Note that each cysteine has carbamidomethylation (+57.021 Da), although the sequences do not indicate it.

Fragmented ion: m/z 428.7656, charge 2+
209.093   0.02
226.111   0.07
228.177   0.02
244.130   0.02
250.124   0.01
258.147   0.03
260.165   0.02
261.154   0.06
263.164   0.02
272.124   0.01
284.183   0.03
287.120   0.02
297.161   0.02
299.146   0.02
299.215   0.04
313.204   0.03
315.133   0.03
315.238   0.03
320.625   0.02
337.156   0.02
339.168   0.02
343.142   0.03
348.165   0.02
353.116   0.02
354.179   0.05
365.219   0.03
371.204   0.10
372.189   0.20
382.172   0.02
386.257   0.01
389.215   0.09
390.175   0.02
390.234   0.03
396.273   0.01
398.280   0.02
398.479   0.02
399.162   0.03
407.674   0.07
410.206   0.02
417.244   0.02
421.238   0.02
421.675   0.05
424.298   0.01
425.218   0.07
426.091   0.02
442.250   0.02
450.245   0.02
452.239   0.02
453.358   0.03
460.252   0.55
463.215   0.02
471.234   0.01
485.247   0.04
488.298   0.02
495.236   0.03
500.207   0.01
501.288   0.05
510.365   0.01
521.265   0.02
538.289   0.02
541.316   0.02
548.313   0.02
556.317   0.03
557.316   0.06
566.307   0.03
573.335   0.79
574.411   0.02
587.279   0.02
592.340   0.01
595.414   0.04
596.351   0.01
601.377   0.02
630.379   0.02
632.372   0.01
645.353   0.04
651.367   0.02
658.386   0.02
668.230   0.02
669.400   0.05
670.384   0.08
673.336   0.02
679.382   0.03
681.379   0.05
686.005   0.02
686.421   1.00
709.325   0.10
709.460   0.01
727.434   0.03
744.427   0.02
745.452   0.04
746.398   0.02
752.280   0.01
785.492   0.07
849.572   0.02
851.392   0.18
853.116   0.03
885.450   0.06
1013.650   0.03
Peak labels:
y2: 261.154
y3: 389.215
y4: 460.252
y5: 573.335
y6: 686.421
y7: 785.492
y2-NH3: 244.130
y3-H2O: 371.204
y3-NH3: 372.189
y6-NH3: 669.400
Assignment: AVLLAQNK - 99%
Chemical formula: C38H69N11O11
Theoretical neutral mass: 855.5178 Da
Intensity explained: 54%
Cleavages seen: 6 of 7
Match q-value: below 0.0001
From protein: N-acetylmuramic acid 6-phosphate etherase (murQ, A0A1M5J499)
Protein positions: 264-271
Species: Flavobacterium johnsoniae
Observed mass: 855.517 Da
Order taken from the database: N7-K8

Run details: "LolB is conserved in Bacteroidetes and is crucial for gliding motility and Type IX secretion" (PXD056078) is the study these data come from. Derived from Flavobacterium johnsoniae. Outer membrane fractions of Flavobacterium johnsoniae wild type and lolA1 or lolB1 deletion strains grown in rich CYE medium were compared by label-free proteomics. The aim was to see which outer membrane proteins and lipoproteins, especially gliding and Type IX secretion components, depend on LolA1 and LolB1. Proteolysis was carried out with trypsin. For these measurements the instrument was timsTOF Pro.